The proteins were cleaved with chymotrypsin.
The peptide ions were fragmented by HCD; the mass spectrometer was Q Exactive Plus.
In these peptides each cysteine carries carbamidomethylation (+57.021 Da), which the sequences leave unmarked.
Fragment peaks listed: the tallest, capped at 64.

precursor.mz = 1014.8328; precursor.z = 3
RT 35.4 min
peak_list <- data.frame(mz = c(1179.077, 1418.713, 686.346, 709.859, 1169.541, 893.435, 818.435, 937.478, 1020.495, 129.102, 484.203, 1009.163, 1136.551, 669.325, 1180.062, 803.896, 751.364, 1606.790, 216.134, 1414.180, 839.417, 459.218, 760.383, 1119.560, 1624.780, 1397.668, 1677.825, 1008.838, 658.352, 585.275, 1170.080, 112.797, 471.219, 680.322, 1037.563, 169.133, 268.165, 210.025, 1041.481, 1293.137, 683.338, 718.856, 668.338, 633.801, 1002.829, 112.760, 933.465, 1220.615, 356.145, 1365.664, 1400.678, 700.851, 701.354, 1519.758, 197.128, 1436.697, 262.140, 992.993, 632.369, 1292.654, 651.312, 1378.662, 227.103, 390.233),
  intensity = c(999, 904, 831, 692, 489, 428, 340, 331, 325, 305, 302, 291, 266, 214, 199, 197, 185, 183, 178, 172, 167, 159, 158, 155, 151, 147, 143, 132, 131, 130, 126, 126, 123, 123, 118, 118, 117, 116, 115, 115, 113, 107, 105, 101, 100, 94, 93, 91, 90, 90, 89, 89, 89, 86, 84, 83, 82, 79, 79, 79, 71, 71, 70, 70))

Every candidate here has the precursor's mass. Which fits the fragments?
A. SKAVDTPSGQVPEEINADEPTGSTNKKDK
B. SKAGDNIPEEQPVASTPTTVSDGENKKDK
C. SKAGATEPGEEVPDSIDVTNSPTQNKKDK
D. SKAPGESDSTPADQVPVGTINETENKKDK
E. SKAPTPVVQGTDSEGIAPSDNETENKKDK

B fits best. The counts of b and y ions that match are 6 for A, 32 for B, 6 for C, 6 for D and 7 for E.

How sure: 0.99
Ions assigned: 1179.077: y22++ | 1418.713: y13 | 686.346: b7 | 709.859: y13++ | 1169.541: b11 | 818.435: y7 | 937.478: y18++ | 1020.495: y9 | 129.102: y1-H2O | 484.203: internal PEEQ | 1009.163: p-NH3+++ | 669.325: b7-NH3 | 803.896: y15++ | 1606.790: y15 | 216.134: b2 | 1414.180: y27++ | 839.417: y16++ | 459.218: b5 | 760.383: y14++ | 1119.560: y10 | 1624.780: b16 | 1677.825: y16 | 1008.838: p-H2O+++ | 658.352: a7 | 585.275: b11++ | 1170.080: y22-H2O++ | 680.322: internal PEEQPV | 169.133: internal PV-CO | 268.165: internal PVA | 1041.481: b10 | 683.338: b13++ | 718.856: b14++ | 668.338: b7-H2O | 633.801: b12++ | 933.465: y8 | 1220.615: y11 | 356.145: internal PEE | 1365.664: b13 | 700.851: y13-H2O++ | 701.354: y13-H2O++ 13C | 1519.758: y14 | 197.128: internal PV | 1436.697: b14 | 262.140: y2 | 992.993: y19-NH3++ | 632.369: y5 | 1378.662: y26++ | 227.103: internal PE | 390.233: y3